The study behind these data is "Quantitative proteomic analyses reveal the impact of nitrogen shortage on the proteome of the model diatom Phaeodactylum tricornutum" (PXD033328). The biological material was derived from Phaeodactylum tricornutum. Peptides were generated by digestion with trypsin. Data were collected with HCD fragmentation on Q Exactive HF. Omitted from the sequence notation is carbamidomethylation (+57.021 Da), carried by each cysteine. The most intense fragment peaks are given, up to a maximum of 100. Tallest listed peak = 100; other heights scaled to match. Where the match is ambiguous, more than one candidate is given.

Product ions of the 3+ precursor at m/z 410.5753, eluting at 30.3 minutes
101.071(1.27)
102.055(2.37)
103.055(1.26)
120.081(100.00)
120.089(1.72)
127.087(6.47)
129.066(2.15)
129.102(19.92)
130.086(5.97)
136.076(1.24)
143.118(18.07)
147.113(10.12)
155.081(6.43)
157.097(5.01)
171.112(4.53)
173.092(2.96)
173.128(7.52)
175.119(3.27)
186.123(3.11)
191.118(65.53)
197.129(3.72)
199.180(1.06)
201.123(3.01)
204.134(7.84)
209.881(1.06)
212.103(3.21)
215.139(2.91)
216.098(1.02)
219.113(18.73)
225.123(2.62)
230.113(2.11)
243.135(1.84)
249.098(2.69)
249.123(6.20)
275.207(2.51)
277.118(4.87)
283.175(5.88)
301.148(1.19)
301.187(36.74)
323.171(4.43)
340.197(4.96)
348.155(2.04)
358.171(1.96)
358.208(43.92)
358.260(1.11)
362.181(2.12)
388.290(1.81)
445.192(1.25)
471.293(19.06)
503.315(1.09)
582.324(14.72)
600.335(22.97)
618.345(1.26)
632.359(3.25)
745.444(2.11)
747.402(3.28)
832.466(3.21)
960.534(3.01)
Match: AVVGASLEDIKK - highly likely, 90%
Formula: C54H96N14O18 | Calculated mass: 1228.7027 Da | Explained intensity: 15% | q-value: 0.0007 | Protein: Large ribosomal subunit protein eL24-related N-terminal domain-containing protein (PHATRDRAFT_19152, B7FUP5)
Ions assigned:
* 102.055 = E immonium
* 129.102 = y1-18
* 130.086 = y1-17
* 143.118 = a2
* 147.113 = y1
* 171.112 = b2
* 275.207 = y2
* 388.290 = y3
* 503.315 = y4
* 632.359 = y5
* 745.444 = y6
* 832.466 = y7
* 960.534 = y9
Probably co-isolated: AFELGPGK/2 at m/z 409.72, with y2 204.134, b2 219.113, y3 301.187, b3 348.155, y4 358.208, y5 471.293, y6 600.335, y7 747.402